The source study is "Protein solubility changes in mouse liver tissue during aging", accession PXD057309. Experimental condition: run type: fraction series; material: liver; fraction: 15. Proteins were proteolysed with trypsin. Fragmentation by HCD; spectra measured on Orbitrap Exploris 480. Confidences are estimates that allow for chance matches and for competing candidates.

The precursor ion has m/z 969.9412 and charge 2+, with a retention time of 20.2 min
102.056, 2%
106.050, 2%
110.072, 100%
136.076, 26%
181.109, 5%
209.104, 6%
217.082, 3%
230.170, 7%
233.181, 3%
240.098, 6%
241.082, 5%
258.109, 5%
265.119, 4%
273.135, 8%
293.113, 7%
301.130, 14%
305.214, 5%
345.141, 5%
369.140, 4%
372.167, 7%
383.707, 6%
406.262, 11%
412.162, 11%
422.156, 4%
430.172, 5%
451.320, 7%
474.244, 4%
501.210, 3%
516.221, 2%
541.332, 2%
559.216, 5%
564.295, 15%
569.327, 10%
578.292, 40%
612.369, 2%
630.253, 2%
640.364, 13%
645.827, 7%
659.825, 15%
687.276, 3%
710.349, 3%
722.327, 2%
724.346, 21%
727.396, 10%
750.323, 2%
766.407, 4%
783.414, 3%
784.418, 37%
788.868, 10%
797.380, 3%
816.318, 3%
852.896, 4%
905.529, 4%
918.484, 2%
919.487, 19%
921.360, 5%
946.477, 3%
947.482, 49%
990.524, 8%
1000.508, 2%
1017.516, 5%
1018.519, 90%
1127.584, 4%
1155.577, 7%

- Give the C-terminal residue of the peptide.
  The residue is serine (S).

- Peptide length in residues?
  The peptide is 14 residues long.

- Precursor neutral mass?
  1937.868 Da, obtained as 2 × (m/z − 1.00728).

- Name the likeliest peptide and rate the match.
  (+304.21)-TYASGYAHYEEQES, very high, 99%

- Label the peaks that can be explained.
  102.056 -> immonium E; 106.050 -> y1; 110.072 -> immonium H; 136.076 -> immonium Y; 181.109 -> int. AH-CO; 209.104 -> int. AH; 217.082 -> y2-H2O; 240.098 -> int. EQ-H2O; 258.109 -> int. EQ; 265.119 -> int. YE-CO; 273.135 -> int. HY-CO; 293.113 -> int. YE; 301.130 -> int. HY; 305.214 -> whole tag; 345.141 -> y3-H2O; 372.167 -> int. YAH; 406.262 -> b1; 412.162 -> int. HYE-H2O; 422.156 -> int. YEE; 430.172 -> int. HYE; 501.210 -> int. AHYE; 541.332 -> a2; 559.216 -> int. HYEE; 569.327 -> b2; 578.292 -> b8(2+); 612.369 -> a3; 640.364 -> b3; 659.825 -> b9(2+); 724.346 -> b10(2+); 727.396 -> b4; 766.407 -> b5-H2O; 784.418 -> b5; 788.868 -> b11(2+); 852.896 -> b12(2+); 919.487 -> a6; 921.360 -> y7; 947.482 -> b6; 990.524 -> a7; 1000.508 -> b7-H2O; 1018.519 -> b7; 1127.584 -> a8; 1155.577 -> b8

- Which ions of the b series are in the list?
  b1, b2, b3, b4, b5, b6, b7, b8, b9, b10, b11 and b12.